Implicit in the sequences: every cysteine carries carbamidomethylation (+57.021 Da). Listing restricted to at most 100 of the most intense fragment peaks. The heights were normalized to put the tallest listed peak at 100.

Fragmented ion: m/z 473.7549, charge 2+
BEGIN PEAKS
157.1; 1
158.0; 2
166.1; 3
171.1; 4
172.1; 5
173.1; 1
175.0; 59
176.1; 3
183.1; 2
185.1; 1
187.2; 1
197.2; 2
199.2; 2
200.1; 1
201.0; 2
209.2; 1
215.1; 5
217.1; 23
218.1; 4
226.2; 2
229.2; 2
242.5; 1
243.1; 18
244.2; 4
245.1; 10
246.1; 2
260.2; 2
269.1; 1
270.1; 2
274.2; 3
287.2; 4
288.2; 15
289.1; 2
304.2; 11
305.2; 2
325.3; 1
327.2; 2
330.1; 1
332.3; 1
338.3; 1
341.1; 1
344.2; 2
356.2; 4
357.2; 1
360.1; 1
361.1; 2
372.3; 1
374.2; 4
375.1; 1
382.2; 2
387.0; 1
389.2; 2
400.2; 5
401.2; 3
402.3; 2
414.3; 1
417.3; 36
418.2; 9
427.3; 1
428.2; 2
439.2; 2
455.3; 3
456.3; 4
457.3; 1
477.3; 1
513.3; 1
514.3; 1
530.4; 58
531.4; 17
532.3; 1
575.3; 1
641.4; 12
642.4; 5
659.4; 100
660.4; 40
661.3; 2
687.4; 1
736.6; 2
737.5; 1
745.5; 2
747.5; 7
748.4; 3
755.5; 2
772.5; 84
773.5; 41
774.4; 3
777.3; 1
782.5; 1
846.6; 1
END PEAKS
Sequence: (+43.01)-MLEILER
ID confidence: 90%
Other candidates: -
Mods: carbamylation on the N-terminus; Precursor error: -0.1 ppm; Explained intensity: 69%; Cleavages seen: 4 of 6; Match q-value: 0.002; Stretches of unproven order: E6-R7
Fragment ions: 175.0 b1 or y1 | 287.2 y2-NH3 | 288.2 b2 | 304.2 y2 | 417.3 y3 or b3 | 530.4 y4 | 531.4 y4 iso1 | 641.4 y5-H2O | 659.4 y5 | 660.4 y5 iso1 | 755.5 y6-NH3 | 772.5 y6 | 773.5 y6 iso1

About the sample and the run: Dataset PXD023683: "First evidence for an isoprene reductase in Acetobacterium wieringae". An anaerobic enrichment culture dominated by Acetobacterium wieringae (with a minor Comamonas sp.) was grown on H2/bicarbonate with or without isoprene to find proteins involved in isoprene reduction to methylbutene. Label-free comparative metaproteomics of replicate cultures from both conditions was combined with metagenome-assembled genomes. Experimental condition: organism: enrichment culture (Acetobacterium wieringae and Comamonas sp.); material: cells; medium: H2/bicarbonate minimal medium; treatment: isoprene; time: 10 days. The proteins had been digested by trypsin. The instrument in this experiment was Orbitrap Fusion Lumos; ions were fragmented by HCD. Low-resolution MS/MS; allow 0.5 m/z on fragment masses.